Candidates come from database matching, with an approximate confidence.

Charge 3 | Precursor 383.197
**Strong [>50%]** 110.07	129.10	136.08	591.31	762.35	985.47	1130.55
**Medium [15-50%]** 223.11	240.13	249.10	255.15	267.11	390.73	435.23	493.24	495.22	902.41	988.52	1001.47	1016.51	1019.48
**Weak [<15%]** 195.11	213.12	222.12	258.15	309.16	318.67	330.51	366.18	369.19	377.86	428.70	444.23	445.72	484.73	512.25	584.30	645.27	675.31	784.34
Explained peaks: 255.15 = y2 +HV, 512.25 = y4 +QE, 675.31 = y5 +Y, 762.35 = y6 +S, 445.72 = y7^2 +K, 1019.48 = y8 +E, 258.15 = b2 +KE, 318.67 = b5^2 +KSY, 366.18 = y3-H2O, 495.22 = y4-NH3, 1001.47 = y8-H2O, 240.13 = b2-H2O, 249.10 = int(EH-H2O), 267.11 = int(EH), 110.07 = Imm-H, 136.08 = Imm-Y
ID: KEKSYQEHV (confidence 0.99)
Theoretical neutral mass: 1146.5669 Da | Matched intensity: 45% | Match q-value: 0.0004 | Measured neutral mass: 1146.569 Da | Order taken from the database: Q6-E7, H8-V9

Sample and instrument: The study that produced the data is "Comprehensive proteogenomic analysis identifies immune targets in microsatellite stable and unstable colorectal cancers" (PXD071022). Organism of origin: Homo sapiens. The sample: material: primary tumor tissue (large intestine); clinical group: colorectal adenocarcinoma; extract: HLA class I peptides (W6/32 immunoprecipitation). The peptides under study were measured in the absence of a protease digestion step. For these measurements the instrument was Orbitrap Ascend.